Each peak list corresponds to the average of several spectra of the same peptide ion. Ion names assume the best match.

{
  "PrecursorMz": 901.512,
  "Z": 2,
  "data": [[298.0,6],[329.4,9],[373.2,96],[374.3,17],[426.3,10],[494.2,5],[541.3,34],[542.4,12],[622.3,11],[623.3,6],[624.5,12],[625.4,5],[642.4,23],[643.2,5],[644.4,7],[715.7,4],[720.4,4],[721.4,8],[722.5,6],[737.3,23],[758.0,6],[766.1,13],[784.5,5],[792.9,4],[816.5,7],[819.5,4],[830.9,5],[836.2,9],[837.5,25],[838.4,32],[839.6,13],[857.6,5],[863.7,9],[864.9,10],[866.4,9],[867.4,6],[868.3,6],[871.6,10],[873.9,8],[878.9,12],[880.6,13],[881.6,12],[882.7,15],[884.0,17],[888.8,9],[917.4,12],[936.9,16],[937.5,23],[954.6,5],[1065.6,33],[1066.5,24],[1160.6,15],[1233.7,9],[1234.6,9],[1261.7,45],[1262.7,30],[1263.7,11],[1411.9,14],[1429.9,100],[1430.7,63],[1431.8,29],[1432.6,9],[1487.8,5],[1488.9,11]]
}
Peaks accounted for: 1429.9 [y(14)], 373.2 [b(3)], 1261.7 [y(12)], 541.3 [y(5) or b(5)], 1065.6 [b(10)], 838.4 [b(8)], 1262.7 [y(12) M+1], 1066.5 [b(10) M+1], 642.4 [b(6)], 737.3 [y(7)], 937.5 [b(9)], 374.3 [b(3) M+1], 1160.6 [y(11)], 1411.9 [y(14)-H2O], 839.6 [b(8) M+1], 426.3 [y(4)-H2O], 1233.7 [a(12)], 721.4 [b(7)-H2O], 1487.8 [b(14)], 715.7 [y(14)++], 720.4 [y(7)-NH3]
Candidate: RTDPATPVVKPVPEAPK
Certainty: very high, 99%
Alternatives: none in contention
Cleavages seen: 7 of 16 | Protein: Protein bassoon (Bsn, O88778) | Residues: 638-654 | Species: Rattus norvegicus | Stretches of unproven order: R1-D3, P4-A5, P7-V8, P11-E14, A15-K17

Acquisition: Organism: Rattus norvegicus. The fragmentation method was CID. Expect fragment mass errors of up to 0.5 m/z.